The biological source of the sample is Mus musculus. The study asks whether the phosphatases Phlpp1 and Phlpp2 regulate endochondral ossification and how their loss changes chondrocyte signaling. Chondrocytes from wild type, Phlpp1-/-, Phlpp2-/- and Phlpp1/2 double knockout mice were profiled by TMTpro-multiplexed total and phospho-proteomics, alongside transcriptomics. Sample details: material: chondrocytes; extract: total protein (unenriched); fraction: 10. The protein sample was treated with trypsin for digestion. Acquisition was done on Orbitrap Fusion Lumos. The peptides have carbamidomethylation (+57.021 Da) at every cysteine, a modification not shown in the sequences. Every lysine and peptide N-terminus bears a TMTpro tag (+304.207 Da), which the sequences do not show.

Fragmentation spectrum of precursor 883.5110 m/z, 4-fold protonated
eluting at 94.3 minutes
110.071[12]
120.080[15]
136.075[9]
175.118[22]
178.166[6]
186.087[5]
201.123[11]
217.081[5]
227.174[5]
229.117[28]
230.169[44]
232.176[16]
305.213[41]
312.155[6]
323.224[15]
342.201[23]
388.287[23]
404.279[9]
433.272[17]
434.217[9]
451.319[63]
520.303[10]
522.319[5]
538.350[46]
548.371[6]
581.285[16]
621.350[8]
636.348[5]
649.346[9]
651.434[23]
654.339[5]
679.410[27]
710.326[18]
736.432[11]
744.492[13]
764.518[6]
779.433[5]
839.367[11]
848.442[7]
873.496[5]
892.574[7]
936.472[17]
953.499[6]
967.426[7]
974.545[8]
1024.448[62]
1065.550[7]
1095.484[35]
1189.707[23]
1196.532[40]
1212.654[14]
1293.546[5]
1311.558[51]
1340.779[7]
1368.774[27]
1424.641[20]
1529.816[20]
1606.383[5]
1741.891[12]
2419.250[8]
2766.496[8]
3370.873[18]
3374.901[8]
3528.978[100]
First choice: QSTWEKPDDLKTPAEQLLSK
Posterior probability: 99%
Alternatives: none
Modifications: only the fixed ones
Bonds covered: 12 of 19
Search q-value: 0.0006
From protein: Pre-mRNA-processing factor 40 homolog A (Prpf40a, Q9R1C7)
Location: 165-184
Taxon: Mus musculus
Peak assignments:
intact tag 305.213
b1 433.272
y1 451.319
b2 520.303
y2 538.350
b3 621.350
y3 651.434
int LKTP 744.492
y4 764.518
b9^2 848.442
int PDDLK 873.496
y5 892.574
b5 936.472
int PDDLKT 974.545
y8 1189.707
a6 1340.779
b6 1368.774